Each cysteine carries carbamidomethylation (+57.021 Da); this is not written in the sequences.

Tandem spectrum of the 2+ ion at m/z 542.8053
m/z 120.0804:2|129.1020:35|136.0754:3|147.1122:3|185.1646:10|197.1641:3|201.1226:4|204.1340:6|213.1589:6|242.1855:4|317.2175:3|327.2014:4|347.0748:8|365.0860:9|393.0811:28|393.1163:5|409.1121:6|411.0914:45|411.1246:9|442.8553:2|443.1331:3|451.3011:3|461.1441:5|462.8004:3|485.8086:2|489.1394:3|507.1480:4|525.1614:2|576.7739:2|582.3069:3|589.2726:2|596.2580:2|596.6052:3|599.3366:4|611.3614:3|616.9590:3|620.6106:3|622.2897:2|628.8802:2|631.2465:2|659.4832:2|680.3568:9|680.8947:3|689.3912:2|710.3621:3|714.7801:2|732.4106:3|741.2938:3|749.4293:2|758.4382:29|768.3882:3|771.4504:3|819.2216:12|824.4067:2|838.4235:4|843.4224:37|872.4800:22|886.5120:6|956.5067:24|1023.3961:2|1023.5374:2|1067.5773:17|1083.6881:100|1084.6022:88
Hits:
- KLYSEFLGK - 0.90
Calculated monoisotopic mass: 1083.5964 Da
Share of listed intensity explained: 34%
Order taken from the database: S4-F6
Annotated peaks:
mz,ion
147.1122,y1
204.1340,y2
317.2175,y3
680.3568,y6
843.4224,y7
956.5067,y8
242.1855,b2
768.3882,b6
129.1020,y1-H2O
1084.6022,precursor
120.0804,Imm-F
136.0754,Imm-Y

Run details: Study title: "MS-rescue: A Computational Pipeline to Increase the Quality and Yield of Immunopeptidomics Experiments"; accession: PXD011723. Sample organism: Homo sapiens. Recorded for this sample: strain: Jurkat; material: cells; health: T-cell acute lymphoblastic leukemia; treatment: lysis with Triton X-100; dose: 0.113% (w/v); detergent concentration: high relative to critical micelle concentration; extract: HLA class I immunoprecipitation (W6/32); fraction: pooled odd fractions. Sample preparation did not include digestion with a protease. The instrument in this experiment was Orbitrap Fusion Lumos.